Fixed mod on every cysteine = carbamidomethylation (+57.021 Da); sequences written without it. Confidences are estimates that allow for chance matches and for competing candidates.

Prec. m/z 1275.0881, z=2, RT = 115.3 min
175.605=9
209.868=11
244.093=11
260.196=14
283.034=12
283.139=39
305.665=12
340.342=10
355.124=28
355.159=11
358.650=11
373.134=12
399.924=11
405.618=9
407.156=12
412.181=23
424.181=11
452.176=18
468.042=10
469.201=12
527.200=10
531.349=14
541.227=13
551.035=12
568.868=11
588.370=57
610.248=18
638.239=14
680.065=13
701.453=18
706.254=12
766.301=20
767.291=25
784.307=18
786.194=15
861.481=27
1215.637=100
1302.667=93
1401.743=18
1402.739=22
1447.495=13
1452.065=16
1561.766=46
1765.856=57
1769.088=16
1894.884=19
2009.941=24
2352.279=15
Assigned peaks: {"y2": 260.20, "y5": 531.35, "y6": 588.37, "y7": 701.45, "y8": 861.48, "y11": 1215.64, "y12": 1302.67, "y13": 1401.74, "y14": 1561.77, "y16": 1765.86, "y17": 1894.88, "b3": 373.13, "b5": 541.23, "b7": 784.31, "b3-18": 355.12, "b4-18": 452.18, "b6-17": 638.24, "b7-18": 766.30, "EN internal": 244.09, "NPA internal": 283.14, "PQE internal": 355.16, "ENPA internal": 412.18, "PANEG internal": 469.20, "y13 isotope": 1402.74}
Assignment: EENPANEGFCVSPQECLGTGLLK, confident
Elemental formula: C107H169N29O39S2 | Monoisotopic mass: 2548.1574 Da | Error: +1.7 ppm | Explained intensity: 69% | Bonds covered: 13 of 22 | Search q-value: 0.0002 | Protein: Lysosome membrane protein 2-like (LOC115592573, A0A671V3F1) | Protein positions: 308-330 | Species: Sparus aurata | Precursor neutral mass: 2548.162 Da | Residues the ladder does not order: E1-N3, P4-A5, G8-F9, P13-E15, T19-L21, L22-K23

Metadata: Taxon: Sparus aurata. Sample details: material: liver; trial: net handling; time: 45 days. The enzyme used for digestion was trypsin. Data acquired on Q Exactive.